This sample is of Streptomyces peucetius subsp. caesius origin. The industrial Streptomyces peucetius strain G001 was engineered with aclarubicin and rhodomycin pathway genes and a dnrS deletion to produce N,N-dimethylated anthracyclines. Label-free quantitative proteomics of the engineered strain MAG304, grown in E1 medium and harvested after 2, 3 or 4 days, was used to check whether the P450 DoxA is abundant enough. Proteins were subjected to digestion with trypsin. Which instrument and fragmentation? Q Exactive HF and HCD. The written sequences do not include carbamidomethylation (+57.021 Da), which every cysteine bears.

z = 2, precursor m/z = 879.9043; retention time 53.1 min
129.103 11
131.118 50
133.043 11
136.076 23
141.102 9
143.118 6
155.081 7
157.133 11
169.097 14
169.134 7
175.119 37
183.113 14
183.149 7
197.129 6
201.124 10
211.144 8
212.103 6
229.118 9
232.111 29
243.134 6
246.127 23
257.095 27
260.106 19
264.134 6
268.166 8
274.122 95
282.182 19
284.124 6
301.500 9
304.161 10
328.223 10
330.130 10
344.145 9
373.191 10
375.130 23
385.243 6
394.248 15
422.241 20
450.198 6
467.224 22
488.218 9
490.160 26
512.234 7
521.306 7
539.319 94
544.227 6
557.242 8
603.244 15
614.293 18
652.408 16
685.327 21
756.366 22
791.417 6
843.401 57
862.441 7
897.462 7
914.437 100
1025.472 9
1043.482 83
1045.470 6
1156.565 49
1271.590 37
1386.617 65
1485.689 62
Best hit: ICVDDLEASAAFYER
Assignment confidence: high
PTMs: only the fixed ones
Molecular formula: C76H115N19O27S
Monoisotopic mass: 1757.7931 Da
Precursor mass error: +0.6 ppm
Matched intensity: 66%
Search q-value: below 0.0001
From protein: VOC family protein (OGH68_31255, A0ABY6IER7)
Species: Streptomyces peucetius
Observed mass: 1757.794 Da
Order not shown by the fragments: I1-C2
Annotated peaks: imm. C(cam) (133.04) | imm. Y (136.08) | y1 (175.12) | internal-DL-CO (201.12) | internal-DL (229.12) | internal-CV-CO (232.11) | internal-LE (243.13) | a2 (246.13) | internal-CV (260.11) | b2 (274.12) | y2 (304.16) | internal-VDD (330.13) | internal-DDL (344.15) | b3 (373.19) | y3-NH3 (450.20) | y3 (467.22) | b4 (488.22) | internal-CVDD (490.16) | b5 (603.24) | y4 (614.29) | y5 (685.33) | y6 (756.37) | y7 (843.40) | y8 (914.44) | y9-H2O (1025.47) | y9 (1043.48) | y10 (1156.57) | y11 (1271.59) | y12 (1386.62) | y13 (1485.69)